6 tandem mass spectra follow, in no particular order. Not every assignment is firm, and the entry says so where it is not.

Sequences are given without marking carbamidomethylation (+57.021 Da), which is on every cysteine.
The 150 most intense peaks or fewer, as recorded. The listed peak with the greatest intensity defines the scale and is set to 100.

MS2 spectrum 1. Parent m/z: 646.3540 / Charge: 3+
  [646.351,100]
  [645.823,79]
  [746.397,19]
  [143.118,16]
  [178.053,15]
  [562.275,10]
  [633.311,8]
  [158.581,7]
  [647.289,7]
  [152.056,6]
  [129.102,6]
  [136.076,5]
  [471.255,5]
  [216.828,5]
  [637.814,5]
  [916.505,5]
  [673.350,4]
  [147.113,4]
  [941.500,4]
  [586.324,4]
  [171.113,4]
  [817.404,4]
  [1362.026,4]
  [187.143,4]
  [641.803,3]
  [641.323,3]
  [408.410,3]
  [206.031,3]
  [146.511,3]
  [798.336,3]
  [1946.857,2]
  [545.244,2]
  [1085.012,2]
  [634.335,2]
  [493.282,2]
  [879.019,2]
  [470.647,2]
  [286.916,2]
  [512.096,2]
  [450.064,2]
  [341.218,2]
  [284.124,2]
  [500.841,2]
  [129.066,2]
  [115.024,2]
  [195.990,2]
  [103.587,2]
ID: QLVHLKPADVYSPEAAAK (confidence 60%)
Explained peaks: 646.351 parent 3+; 129.102 y1-H2O; 136.076 imm(Y); 471.255 y5-H2O; 673.350 y7; 147.113 y1; 586.324 y6; 493.282 b9-NH3 2+; 341.218 b3

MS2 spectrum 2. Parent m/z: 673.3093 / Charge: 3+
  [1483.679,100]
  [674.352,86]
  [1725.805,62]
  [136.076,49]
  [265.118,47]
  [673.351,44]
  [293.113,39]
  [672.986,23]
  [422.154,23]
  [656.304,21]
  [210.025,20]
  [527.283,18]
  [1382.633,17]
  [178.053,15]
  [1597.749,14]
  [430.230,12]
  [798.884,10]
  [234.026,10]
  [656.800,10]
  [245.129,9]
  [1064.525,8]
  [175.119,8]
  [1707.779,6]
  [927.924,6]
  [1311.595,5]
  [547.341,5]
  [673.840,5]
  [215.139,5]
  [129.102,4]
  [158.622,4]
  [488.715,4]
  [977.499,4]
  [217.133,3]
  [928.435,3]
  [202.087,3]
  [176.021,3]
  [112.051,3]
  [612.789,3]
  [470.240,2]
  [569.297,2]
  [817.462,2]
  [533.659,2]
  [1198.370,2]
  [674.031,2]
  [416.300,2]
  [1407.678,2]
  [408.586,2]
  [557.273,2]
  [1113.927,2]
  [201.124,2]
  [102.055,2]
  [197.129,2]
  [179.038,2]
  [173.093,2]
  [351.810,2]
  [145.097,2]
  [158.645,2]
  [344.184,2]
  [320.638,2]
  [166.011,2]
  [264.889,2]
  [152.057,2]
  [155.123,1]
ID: YEEITASCSCGNVMKIR (confidence 99%)
Elemental formula: C82H136N24O29S3
Explained intensity: 58%
Cleavages seen: 13 of 16
From protein: Large ribosomal subunit protein bL31 (rpmE, P0A7N0)
Organism: Escherichia coli
Explained peaks: 1483.679 y13; 1725.805 y15; 136.076 imm(Y); 265.118 a2; 293.113 b2; 422.154 b3; 656.304 y11 2+; 1382.633 y12; 798.884 y14 2+; 656.800 y11 2+ isotope; 1064.525 y9; 175.119 y1; 1707.779 y15-H2O; 927.924 y16 2+; 1311.595 y11; 547.341 y4; 215.139 internal IT; 977.499 y8; 612.789 y10 2+; 817.462 y7; 416.300 y3; 102.055 imm(E); 197.129 internal IT-H2O; 173.093 internal TA; 145.097 internal TA-CO; 344.184 internal EIT

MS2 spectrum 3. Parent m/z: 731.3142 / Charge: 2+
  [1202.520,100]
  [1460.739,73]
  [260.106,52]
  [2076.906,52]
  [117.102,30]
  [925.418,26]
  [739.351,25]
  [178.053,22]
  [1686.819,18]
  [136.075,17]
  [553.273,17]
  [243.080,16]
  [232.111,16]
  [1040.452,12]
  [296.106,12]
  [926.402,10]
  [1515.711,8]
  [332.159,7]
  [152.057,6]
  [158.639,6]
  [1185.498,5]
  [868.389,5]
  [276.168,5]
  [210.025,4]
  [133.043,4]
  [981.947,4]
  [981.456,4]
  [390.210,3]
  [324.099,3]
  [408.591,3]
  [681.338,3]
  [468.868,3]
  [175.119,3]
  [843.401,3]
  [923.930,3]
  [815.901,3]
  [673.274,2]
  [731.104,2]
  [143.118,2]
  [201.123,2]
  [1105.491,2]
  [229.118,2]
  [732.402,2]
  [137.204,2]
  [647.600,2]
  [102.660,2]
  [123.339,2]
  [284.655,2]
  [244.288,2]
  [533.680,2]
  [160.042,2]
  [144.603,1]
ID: VCYNGEWYNTR (confidence 99%)
Elemental formula: C64H88N18O20S
Explained intensity: 48%
Cleavages seen: 8 of 10
From protein: Inner membrane protein YlaC (ylaC, P0AAS1)
Organism: Escherichia coli
Explained peaks: 1202.520 y9; 260.106 b2; 925.418 y7; 739.351 y5; 136.075 imm(Y); 553.273 y4; 232.111 a2; 296.106 internal CY-CO; 1185.498 y9-NH3; 868.389 y6; 276.168 y2; 133.043 imm(C(cam)); 390.210 y3; 324.099 internal CY; 175.119 y1; 673.274 y10-NH3 2+

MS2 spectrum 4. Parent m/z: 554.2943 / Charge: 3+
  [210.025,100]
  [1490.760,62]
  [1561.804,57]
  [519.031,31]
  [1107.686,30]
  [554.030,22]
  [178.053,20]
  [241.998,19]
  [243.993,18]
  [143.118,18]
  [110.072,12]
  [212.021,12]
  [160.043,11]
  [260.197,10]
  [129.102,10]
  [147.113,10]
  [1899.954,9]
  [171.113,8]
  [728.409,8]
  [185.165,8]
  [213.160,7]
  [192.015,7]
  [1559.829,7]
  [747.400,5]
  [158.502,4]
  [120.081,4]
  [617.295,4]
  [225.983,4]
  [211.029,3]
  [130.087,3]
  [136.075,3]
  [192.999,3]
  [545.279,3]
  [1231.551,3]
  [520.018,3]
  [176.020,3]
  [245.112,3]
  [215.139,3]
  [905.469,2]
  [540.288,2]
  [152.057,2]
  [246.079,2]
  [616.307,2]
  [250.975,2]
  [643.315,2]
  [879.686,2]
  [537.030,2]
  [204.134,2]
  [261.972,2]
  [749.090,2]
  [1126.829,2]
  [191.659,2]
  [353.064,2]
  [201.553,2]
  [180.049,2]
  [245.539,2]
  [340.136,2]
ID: VAGSRDGISALQMDIK (confidence 90%)
Elemental formula: C69H121N21O24S
Explained intensity: 33%
Cleavages seen: 7 of 15
From protein: Polyribonucleotide nucleotidyltransferase (pnp, Q8X9M3)
Organism: Escherichia coli
Explained peaks: 1490.760 y14; 1561.804 y15; 143.118 a2; 260.197 y2; 129.102 y1-H2O; 147.113 y1; 171.113 b2; 747.400 y6; 617.295 y5-NH3; 130.087 y1-NH3; 905.469 y8; 616.307 y5-H2O; 643.315 b7

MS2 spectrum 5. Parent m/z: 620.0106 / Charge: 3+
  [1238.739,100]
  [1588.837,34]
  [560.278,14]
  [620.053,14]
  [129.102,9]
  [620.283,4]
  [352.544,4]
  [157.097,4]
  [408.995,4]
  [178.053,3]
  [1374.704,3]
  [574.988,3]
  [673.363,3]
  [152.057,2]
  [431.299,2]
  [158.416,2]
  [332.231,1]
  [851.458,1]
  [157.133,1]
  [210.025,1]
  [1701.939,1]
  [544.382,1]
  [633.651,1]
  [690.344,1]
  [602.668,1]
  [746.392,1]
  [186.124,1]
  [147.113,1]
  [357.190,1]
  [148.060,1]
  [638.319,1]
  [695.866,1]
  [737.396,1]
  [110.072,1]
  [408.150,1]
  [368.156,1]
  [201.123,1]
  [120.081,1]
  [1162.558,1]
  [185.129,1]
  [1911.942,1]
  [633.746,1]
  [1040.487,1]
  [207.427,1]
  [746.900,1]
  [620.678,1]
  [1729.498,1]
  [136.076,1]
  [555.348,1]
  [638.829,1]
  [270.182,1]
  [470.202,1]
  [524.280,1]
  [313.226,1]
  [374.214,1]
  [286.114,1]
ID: GVLPTCQDTGTAIIVGKK (confidence 90%)
Elemental formula: C80H140N22O26S
Explained intensity: 25%
Cleavages seen: 8 of 17
Explained peaks: 1588.837 y15; 129.102 a2; 157.097 b2; 431.299 y4; 332.231 y3; 851.458 y16 2+; 1701.939 y16; 544.382 y5; 746.392 y14 2+; 147.113 y1; 695.866 y13 2+; 737.396 y14-H2O 2+; 746.900 y14 2+ isotope; 270.182 b3

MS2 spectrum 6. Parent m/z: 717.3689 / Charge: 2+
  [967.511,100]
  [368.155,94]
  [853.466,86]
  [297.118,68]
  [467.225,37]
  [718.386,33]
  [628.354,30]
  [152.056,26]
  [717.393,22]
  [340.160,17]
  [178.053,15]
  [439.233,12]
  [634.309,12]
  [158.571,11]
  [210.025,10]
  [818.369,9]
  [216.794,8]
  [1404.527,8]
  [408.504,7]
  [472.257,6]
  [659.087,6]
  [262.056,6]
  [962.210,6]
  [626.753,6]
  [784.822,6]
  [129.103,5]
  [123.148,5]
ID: [Gln->pyro-Glu]-QGQAVNPQPWLGR (confidence 90%)
Elemental formula: C64H96N20O18
Explained intensity: 66%
Cleavages seen: 5 of 12
From protein: Murein hydrolase activator EnvC (envC, P37690)
Organism: Escherichia coli
Explained peaks: 967.511 y8; 368.155 b4; 853.466 y7; 297.118 b3; 467.225 b5; 628.354 y5; 340.160 a4

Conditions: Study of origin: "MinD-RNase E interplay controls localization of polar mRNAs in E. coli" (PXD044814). The sample was taken from Escherichia coli. Proteins were proteolysed with trypsin. The instrument used was Q Exactive Plus. Peaks come from MaxQuant's processed lists, in which most multiply charged fragments are given as 1+.